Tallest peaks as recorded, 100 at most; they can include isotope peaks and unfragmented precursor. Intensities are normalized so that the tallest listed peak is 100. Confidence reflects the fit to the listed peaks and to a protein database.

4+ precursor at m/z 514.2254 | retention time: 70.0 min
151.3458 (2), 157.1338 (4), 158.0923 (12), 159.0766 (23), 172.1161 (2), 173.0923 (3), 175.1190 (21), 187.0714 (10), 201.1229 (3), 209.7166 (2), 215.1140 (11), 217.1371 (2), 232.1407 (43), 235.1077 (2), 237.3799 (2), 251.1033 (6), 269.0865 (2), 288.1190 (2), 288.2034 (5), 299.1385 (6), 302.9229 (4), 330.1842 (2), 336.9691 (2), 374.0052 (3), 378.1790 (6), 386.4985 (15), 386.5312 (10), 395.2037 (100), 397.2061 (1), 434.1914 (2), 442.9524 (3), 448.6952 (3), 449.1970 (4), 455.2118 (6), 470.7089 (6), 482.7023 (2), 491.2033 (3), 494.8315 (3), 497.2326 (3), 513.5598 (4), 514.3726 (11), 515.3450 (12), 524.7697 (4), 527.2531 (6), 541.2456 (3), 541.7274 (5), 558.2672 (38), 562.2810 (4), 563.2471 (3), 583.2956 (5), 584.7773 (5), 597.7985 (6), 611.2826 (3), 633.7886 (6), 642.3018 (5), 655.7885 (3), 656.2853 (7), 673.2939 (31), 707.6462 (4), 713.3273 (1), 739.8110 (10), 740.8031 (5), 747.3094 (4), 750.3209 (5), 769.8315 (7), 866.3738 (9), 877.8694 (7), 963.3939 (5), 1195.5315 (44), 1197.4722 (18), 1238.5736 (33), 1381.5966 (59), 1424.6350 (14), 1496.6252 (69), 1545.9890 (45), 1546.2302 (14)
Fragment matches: 175.1190 is y1, 232.1407 is y2, 395.2037 is y3, 558.2672 is y4, 673.2939 is y5, 877.8694 is y15++, 187.0714 is b2, 1195.5315 is b11, 1381.5966 is b13, 1496.6252 is b14, 158.0923 is y1-NH3, 215.1140 is y2-NH3, 378.1790 is y3-NH3, 541.2456 is y4-NH3, 1238.5736 is y11-H2O, 159.0766 is a2, 201.1229 is int IS
Top candidate: DAISEPFAVINADDYYGR with a calcium ion in place of two protons (+37.947 Da); the site is not settled (confidence 40%)
Neutral mass: 2052.872 Da

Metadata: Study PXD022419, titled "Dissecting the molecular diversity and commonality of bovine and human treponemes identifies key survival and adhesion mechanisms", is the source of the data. Experimental condition: organism: Treponema phagedenis; material: cell pellet. Digestion protease: trypsin. Instrument: Q Exactive.